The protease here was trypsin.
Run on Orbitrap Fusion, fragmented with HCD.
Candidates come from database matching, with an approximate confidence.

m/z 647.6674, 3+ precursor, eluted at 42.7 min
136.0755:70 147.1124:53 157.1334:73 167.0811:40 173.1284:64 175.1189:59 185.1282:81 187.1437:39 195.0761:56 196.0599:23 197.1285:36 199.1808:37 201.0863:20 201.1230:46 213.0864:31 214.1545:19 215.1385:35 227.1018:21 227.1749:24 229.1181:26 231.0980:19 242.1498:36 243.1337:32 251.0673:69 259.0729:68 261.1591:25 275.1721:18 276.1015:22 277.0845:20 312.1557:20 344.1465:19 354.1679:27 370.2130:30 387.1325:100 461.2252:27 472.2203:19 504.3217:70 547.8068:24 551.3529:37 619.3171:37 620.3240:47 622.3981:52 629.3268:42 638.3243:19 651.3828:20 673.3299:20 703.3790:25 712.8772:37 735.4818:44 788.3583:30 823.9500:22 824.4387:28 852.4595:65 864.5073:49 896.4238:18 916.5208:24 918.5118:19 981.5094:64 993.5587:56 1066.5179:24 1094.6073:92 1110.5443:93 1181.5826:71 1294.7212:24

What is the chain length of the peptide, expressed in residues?
Its length is 16 residues.

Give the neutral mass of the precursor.
Using (m/z − 1.00728) × 3, the mass is 1939.980 Da.

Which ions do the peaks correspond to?
- y1 +K, 147.1124
- y4 +YLK, 551.3529
- y6 +LA, 735.4818
- y8 +EE, 993.5587
- y9 +T, 1094.6073
- y9 2+, 547.8068
- y11 +SL, 1294.7212
- b2 +EM[Oxidation], 277.0845
- y12-H2O 2+, 703.3790
- y14-H2O 2+, 823.9500
- y14-NH3 2+, 824.4387
- b2-CH4SO, 213.0864
- b2-H2O, 259.0729
- b3-H2O, 387.1325
- Y immonium, 136.0755

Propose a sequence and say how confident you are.
#1 EM[Oxidation]QIESLTEELAYLKK - 0.99

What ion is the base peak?
It is b3-H2O at m/z 387.1325: the first 3 residues (EMQ), charge 1+ after loss of water.

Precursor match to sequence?
A theoretical m/z of 647.6677 puts the error at -0.5 ppm.